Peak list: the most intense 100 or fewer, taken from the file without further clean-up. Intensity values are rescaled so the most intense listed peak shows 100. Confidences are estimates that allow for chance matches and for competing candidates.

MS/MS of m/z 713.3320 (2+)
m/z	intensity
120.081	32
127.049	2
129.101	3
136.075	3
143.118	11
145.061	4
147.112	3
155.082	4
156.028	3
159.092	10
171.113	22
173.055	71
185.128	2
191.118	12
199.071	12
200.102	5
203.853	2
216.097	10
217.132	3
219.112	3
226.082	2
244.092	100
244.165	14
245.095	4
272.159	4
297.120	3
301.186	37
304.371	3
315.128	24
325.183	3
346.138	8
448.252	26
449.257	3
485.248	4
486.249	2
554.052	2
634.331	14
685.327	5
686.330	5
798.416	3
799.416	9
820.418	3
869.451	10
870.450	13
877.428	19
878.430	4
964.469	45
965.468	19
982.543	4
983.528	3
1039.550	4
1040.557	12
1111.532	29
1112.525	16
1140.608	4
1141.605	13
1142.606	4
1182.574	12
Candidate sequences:
1. DGAAFSGWWFGPK: almost certain
Modifications: none | Bonds covered: 11 of 12 | Observed mass: 1424.649 Da
Fragment annotation:
147.112 → y1
244.165 → y2
301.186 → y3
448.252 → y4
634.331 → y5
820.418 → y6
877.428 → y7
964.469 → y8
1111.532 → y9
1182.574 → y10
173.055 → b2
244.092 → b3
315.128 → b4
129.101 → y1-H2O
226.082 → b3-H2O
297.120 → b4-H2O
145.061 → a2
216.097 → a3
155.082 → int GP
191.118 → int AF-CO
200.102 → int GAA
219.112 → int AF
120.081 → immonium F
159.092 → immonium W
245.095 → b3 13C
449.257 → y4 13C
878.430 → y7 13C
965.468 → y8 13C

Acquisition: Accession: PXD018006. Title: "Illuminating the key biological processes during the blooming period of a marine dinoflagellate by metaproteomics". Taxonomy: Prorocentrum donghaiense. Recorded for this sample: material: cells (field phytoplankton); setting: coastal sea, dinoflagellate bloom area; extract: tryptic peptides, high-pH reversed-phase fraction. Enzyme: trypsin. How were the spectra acquired? On Q Exactive HF, using HCD.